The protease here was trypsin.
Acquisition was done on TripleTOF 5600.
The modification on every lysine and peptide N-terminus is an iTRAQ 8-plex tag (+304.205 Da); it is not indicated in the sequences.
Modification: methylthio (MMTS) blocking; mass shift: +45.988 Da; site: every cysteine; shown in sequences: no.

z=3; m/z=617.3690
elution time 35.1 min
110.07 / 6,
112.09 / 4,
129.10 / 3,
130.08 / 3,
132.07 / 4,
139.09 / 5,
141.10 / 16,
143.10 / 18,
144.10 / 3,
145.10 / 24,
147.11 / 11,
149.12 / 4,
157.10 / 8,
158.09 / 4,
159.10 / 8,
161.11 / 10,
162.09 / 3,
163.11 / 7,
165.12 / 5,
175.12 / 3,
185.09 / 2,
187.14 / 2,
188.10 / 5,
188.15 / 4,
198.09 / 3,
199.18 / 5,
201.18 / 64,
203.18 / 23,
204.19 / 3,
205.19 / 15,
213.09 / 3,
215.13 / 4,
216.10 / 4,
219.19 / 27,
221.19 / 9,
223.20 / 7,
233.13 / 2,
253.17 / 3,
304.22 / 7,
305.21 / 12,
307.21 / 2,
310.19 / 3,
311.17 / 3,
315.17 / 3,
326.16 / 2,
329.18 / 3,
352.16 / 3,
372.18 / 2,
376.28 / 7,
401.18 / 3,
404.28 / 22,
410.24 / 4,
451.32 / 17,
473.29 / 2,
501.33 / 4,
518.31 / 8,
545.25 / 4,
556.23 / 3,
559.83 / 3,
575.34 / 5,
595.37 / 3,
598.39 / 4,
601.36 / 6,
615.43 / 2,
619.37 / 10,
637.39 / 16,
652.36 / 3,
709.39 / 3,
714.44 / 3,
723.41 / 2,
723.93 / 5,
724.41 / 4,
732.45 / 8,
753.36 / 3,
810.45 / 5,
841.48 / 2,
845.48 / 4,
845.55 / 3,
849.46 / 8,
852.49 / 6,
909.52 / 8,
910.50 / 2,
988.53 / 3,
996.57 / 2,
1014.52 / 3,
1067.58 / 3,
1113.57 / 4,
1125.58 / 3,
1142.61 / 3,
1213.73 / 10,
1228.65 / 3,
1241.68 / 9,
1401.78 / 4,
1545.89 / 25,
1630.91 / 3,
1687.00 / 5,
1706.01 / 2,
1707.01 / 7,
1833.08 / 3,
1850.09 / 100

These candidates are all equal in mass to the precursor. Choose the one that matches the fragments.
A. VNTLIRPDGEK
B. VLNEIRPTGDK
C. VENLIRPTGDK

A, namely VNTLIRPDGEK.

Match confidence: 99%
Peaks accounted for: p (1850.09); b(1) (404.28); y(1) (451.32); y(3) (637.39); b(8) (1213.73); b(3) (619.37); b(4) (732.45); y(5) (849.46); b(3)-H2O (601.36); y(10)²⁺ (723.93); b(6)²⁺ (501.33); immonium R-NH3 (112.09); y(3)-H2O²⁺ (310.19); b(4)-H2O (714.44); b(5) (845.55); y(7)²⁺ (559.83); y(6)-NH3 (988.53)